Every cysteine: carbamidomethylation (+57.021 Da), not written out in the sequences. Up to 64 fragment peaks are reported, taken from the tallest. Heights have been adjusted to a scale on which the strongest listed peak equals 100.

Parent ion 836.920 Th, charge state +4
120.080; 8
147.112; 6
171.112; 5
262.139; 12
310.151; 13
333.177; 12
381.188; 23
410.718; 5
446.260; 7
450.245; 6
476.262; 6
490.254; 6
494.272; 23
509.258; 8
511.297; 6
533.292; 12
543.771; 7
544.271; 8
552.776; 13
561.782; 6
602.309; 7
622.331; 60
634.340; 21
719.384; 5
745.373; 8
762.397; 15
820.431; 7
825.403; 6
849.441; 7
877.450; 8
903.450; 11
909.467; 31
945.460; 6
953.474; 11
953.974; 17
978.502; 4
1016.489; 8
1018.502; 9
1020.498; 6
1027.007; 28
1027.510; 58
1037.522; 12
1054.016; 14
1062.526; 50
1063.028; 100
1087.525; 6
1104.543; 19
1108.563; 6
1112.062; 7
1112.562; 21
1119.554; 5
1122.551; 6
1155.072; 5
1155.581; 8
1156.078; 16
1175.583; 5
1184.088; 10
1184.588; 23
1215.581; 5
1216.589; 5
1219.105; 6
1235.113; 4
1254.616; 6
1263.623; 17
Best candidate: ATHALQPTGTGSVAFTRPGQGSNAQFQTSLADK (confidence 99%)
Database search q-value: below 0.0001; Neutral mass: 3343.651 Da; Residues whose order the peaks leave open: A1-H3, T16-N23
Peak annotations:
120.080; 8 F immonium
147.112; 6 y1
171.112; 5 int VA
262.139; 12 y2
310.151; 13 b3
333.177; 12 y3
381.188; 23 b4
410.718; 5 b8^2
446.260; 7 y4
450.245; 6 int HALQ
476.262; 6 b5-18
490.254; 6 ?
494.272; 23 b5
509.258; 8 b11-18^2
511.297; 6 ?
533.292; 12 y5
543.771; 7 ?
544.271; 8 ?
552.776; 13 b12-18^2
561.782; 6 b12^2
602.309; 7 ?
622.331; 60 b6
634.340; 21 y6
719.384; 5 b7
745.373; 8 y7-17
762.397; 15 y7
820.431; 7 b8
825.403; 6 ?
849.441; 7 ?
877.450; 8 b9
903.450; 11 ?
909.467; 31 y8
945.460; 6 ?
953.474; 11 y18^2
953.974; 17 y18^2 isotope
978.502; 4 b10
1016.489; 8 ?
1018.502; 9 ?
1020.498; 6 y9-17
1027.007; 28 y19^2
1027.510; 58 y19^2 isotope
1037.522; 12 y9
1054.016; 14 y20-17^2
1062.526; 50 y20^2
1063.028; 100 y20^2 isotope
1087.525; 6 ?
1104.543; 19 b12-18
1108.563; 6 y10
1112.062; 7 y21^2
1112.562; 21 ?
1119.554; 5 ?
1122.551; 6 b12
1155.072; 5 ?
1155.581; 8 y22^2
1156.078; 16 y22^2 isotope
1175.583; 5 y23-17^2
1184.088; 10 y23^2
1184.588; 23 y23^2 isotope
1215.581; 5 ?
1216.589; 5 ?
1219.105; 6 ?
1235.113; 4 ?
1254.616; 6 y25-17^2
1263.623; 17 ?

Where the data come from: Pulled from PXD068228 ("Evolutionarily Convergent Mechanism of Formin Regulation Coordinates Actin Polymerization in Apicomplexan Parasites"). The sample derives from Toxoplasma gondii ME49. Sample details: strain: ME49; extract: in-gel tryptic digest. Peptides were produced with trypsin as the protease. These spectra were measured on Orbitrap Eclipse.